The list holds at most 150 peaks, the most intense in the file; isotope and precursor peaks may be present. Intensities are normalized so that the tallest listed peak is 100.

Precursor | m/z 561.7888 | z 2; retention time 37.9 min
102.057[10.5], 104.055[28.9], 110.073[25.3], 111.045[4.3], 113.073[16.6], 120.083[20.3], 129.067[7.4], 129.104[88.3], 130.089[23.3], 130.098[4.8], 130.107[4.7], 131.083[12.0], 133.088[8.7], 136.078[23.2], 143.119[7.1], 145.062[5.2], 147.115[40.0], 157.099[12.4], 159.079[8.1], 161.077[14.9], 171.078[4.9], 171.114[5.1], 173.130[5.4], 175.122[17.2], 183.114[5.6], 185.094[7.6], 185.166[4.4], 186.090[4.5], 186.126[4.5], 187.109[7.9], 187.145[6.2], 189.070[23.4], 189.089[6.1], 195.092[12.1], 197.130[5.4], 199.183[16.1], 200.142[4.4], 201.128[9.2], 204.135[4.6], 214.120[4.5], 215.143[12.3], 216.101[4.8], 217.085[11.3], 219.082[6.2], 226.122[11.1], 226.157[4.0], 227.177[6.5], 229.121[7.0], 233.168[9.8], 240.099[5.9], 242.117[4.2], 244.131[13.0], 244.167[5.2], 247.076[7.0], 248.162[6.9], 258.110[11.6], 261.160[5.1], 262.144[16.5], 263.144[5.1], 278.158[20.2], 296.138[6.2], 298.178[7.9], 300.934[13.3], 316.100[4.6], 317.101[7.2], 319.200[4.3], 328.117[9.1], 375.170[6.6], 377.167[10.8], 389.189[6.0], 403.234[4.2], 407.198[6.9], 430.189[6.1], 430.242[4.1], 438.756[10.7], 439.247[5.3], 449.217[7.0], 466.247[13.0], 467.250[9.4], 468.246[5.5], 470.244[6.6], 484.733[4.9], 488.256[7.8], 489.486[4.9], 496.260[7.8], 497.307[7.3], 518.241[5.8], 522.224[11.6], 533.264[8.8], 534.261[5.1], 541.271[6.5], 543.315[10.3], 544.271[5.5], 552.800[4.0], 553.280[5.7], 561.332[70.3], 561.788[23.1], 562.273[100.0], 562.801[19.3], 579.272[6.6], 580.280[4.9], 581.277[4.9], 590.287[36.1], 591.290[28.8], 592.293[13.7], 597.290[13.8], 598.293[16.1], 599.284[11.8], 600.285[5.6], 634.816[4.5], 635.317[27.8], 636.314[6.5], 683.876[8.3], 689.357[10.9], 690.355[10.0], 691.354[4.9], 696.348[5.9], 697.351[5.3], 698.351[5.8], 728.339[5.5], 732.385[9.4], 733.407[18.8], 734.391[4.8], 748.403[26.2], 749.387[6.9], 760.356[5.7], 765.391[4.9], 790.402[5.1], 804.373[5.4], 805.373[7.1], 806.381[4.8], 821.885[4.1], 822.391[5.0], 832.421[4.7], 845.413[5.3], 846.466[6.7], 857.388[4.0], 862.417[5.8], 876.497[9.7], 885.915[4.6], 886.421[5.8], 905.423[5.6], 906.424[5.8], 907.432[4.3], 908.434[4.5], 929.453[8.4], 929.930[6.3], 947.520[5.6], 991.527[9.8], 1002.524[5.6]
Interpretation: MDKLIDEMK, secure, 99%
Modified residues: none
Molecular formula: C47H83N11O16S2
Precursor error: +15.1 ppm
Neutral mass: 1121.563 Da
Stretches of unproven order: none
Peaks accounted for: 102.057: Imm-E; 104.055: Imm-M; 129.104: y1-H2O; 130.089: y1-NH3; 130.107: y1-H2O iso1; 147.115: y1; 219.082: a2; 247.076: b2; 278.158: y2; 375.170: b3; 389.189: y3-H2O; 407.198: y3; 430.242: y7-NH3²⁺; 438.756: y7²⁺; 470.244: b4-H2O; 488.256: b4; 496.260: y8²⁺; 522.224: y4; 553.280: p-NH3²⁺; 561.788: p²⁺; 635.317: y5; 698.351: b6-H2O; 748.403: y6; 845.413: b7; 876.497: y7; 991.527: y8

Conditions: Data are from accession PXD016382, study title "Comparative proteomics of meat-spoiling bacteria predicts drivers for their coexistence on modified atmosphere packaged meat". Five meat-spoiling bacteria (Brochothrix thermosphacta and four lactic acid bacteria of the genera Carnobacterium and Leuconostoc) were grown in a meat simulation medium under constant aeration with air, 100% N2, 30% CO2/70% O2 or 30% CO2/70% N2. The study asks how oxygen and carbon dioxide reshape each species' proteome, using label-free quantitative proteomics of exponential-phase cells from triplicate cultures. Experimental condition: material: bacterial cells; medium: meat simulation medium; time: exponential growth phase. Proteins were proteolysed with trypsin. Which instrument and fragmentation? Q Exactive HF-X and HCD.